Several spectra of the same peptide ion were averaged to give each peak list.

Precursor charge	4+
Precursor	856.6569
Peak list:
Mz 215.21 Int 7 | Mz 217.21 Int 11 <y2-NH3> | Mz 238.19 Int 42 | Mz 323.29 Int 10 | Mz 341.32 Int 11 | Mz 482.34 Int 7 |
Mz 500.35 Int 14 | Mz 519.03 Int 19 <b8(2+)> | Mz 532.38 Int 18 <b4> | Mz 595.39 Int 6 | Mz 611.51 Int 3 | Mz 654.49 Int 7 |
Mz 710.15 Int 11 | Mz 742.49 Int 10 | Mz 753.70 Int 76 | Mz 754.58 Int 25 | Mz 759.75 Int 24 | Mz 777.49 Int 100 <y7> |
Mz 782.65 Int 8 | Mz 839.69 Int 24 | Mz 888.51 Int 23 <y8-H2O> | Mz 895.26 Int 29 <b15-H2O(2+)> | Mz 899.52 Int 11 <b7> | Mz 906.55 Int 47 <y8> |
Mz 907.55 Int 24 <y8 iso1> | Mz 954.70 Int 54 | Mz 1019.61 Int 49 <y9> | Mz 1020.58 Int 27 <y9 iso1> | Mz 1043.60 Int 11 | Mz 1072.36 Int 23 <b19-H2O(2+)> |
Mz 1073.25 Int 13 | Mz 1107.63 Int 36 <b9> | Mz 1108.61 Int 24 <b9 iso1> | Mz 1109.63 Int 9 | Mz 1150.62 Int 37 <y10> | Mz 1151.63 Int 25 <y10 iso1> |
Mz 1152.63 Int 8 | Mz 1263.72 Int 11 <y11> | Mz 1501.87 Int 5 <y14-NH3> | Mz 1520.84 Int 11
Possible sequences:
1) RLM(+15.99)DYGFHAPTMSWPVPGTLMIEPTESESK, 0.85
PTMs: oxidation on M3; Backbone bonds with an ion: 9 of 29; Residues the ladder does not order: R1-D4, Y5-F7, P10-T19, P24-K30

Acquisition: Sample organism: Zea mays. Fragmentation was carried out by HCD. Fragment masses are of low resolution, good to about 0.5 m/z.